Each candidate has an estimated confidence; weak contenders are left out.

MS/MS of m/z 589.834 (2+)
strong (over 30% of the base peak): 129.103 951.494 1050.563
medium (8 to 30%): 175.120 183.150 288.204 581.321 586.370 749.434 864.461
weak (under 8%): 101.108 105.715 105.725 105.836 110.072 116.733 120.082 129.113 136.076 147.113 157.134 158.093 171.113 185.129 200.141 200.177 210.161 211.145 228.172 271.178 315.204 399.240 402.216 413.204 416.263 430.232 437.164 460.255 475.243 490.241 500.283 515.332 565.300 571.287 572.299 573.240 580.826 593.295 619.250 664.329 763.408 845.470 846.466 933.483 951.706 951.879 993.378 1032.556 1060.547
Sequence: KVSDYAVQLR
How sure: firm
Share of listed intensity explained: 70% | Cleavages seen: 9 of 9 | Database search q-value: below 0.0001 | Protein: Small ribosomal subunit protein uS4 (rpsD, Q72CF5) | Residues: 49-58 | Stretches of unproven order: none
Annotated peaks: 101.108 [a1], 129.113 [immonium R], 136.076 [immonium Y], 158.093 [y1-NH3], 171.113 [AV internal], 175.120 [y1], 200.177 [a2], 210.161 [b2-H2O], 211.145 [b2-NH3], 228.172 [b2], 271.178 [y2-NH3], 288.204 [y2], 315.204 [b3], 399.240 [y3-NH3], 413.204 [b4-NH3], 416.263 [y3], 430.232 [b4], 515.332 [y4], 565.300 [a5], 580.826 [precursor-H2O²⁺], 581.321 [precursor-NH3²⁺], 586.370 [y5], 593.295 [b5], 664.329 [b6], 749.434 [y6], 763.408 [b7], 864.461 [y7], 933.483 [y8-H2O], 951.494 [y8], 1032.556 [y9-H2O], 1050.563 [y9]

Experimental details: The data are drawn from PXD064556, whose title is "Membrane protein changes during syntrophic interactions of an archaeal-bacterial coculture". The study covers Nitratidesulfovibrio vulgaris str. Hildenborough and Methanococcus maripaludis S2. Experimental condition: material: whole cells; medium: CCMA medium, anaerobic, 37 °C; time: stationary phase. Protease: trypsin. For these measurements the instrument was Orbitrap Exploris 480 and fragmentation was done by HCD.